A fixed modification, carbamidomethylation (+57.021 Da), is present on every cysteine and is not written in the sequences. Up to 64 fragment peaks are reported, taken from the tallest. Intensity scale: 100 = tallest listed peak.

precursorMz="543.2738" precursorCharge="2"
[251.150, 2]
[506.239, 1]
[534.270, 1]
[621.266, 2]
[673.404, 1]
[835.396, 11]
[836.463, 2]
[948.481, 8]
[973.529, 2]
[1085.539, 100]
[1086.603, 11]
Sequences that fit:
1. HLK[hydroxyisobutyryl]DEMAR (highly likely)
Monoisotopic mass: 1084.5335 Da | Mass error: -0.4 ppm | Cleavages seen: 4 of 7 | Source protein: Desmin (Des, P31001) | Position in protein: 375-382 | Species: Mus musculus | Neutral mass: 1084.533 Da | Stretches of unproven order: E5-R8
Fragment assignments:
1085.539	precursor
835.396	y6
948.481	y7
621.266	y5
251.150	b2
534.270	precursor-H2O++
506.239	y4

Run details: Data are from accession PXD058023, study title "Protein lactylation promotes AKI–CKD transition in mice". Biological source: Mus musculus. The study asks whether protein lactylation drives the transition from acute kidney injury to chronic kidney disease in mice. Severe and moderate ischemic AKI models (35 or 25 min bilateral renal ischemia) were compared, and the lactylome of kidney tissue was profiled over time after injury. Sample details: material: kidney. enzyme=trypsin. What were the spectra measured on? timsTOF Pro. The software merged each recognised isotope cluster into one peak at charge 1.